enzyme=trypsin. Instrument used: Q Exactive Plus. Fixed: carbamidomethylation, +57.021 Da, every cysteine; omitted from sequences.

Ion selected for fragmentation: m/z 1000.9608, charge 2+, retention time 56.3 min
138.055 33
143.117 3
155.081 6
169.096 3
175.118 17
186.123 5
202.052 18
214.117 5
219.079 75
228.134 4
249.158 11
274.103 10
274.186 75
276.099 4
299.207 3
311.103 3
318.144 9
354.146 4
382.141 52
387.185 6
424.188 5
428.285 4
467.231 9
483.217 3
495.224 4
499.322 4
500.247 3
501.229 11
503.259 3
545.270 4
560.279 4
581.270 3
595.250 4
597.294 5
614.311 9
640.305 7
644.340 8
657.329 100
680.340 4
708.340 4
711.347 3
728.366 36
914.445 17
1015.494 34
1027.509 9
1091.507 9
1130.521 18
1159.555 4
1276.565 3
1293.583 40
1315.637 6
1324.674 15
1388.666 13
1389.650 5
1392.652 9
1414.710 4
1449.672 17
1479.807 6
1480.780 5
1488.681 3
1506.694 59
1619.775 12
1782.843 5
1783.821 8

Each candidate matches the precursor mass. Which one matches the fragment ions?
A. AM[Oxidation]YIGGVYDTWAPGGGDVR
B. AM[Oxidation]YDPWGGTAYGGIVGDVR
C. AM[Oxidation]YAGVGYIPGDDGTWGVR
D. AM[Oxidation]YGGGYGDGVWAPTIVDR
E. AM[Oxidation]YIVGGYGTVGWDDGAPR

Choose A, AM[Oxidation]YIGGVYDTWAPGGGDVR.

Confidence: near certain
Fragment annotation:
* 657.33 = y7
* 219.08 = b2
* 274.19 = y2
* 1506.69 = y15
* 382.14 = b3
* 1293.58 = y12
* 728.37 = y8
* 1015.49 = y10
* 1130.52 = y11
* 914.45 = y9
* 175.12 = y1
* 1449.67 = y14
* 1619.78 = y16
* 467.23 = a4
* 318.14 = b3-CH4SO
* 1392.65 = y13
* 644.34 = b7-CH4SO
* 640.31 = y7-NH3
* 155.08 = b2-CH4SO
* 1782.84 = y17
* 424.19 = int M[Oxidation]YI
* 214.12 = int GGV
* 708.34 = b7
* 228.13 = int IGG
* 680.34 = a7
* 545.27 = b6-CH4SO
* 560.28 = y6
* 495.22 = b4
* 354.15 = a3
* 1488.68 = y15-H2O
* 1276.57 = y12-NH3
* 503.26 = y5
* 483.22 = int PGGGDV
* 311.10 = int M[Oxidation]Y
* 169.10 = int AP